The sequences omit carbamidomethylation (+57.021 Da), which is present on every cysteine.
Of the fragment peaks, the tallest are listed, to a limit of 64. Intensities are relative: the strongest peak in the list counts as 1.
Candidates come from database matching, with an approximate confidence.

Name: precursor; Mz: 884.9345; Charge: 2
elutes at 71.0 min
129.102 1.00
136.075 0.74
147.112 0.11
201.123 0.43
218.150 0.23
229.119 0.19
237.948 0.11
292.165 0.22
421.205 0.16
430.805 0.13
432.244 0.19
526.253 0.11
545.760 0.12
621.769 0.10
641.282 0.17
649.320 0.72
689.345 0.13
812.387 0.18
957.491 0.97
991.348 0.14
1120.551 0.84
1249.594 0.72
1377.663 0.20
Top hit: DLYKEYPDEAIDVAK - very high
Elemental formula: C80H121N17O28 | Matched intensity: 90% | Backbone bonds with an ion: 8 of 14 | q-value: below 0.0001 | Protein: General stress protein 14 (ywrO, P80871) | Position in protein: 35-49 | Organism: Bacillus subtilis | Observed mass: 1767.854 Da | Order taken from the database: D1-L2, P7-I11, D12-V13
Fragment ions: {"y1-H2O": 129.102, "y9": 957.491, "y10": 1120.551, "immonium Y": 136.075, "b5": 649.320, "y11": 1249.594, "a2": 201.123, "y2": 218.150, "internal-YK": 292.165, "y4": 432.244, "b2": 229.119, "b6": 812.387, "internal-PDEAID": 641.282, "internal-YKE": 421.205, "y12^2+": 689.345, "y1": 147.112, "internal-PDEAI": 526.253}

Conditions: Organisms in this study: Escherichia coli and Bacillus subtilis subsp. subtilis 6051-HGW. Conditions of this sample: strain: ATCC 6051; material: cells; medium: Bacillus minimal medium with glucose; treatment: glucose-2-13C labeling; dose: 0% 13C2 glucose (natural abundance). Proteins were subjected to digestion with trypsin. The instrument in this experiment was Q Exactive Plus; ions were fragmented by HCD.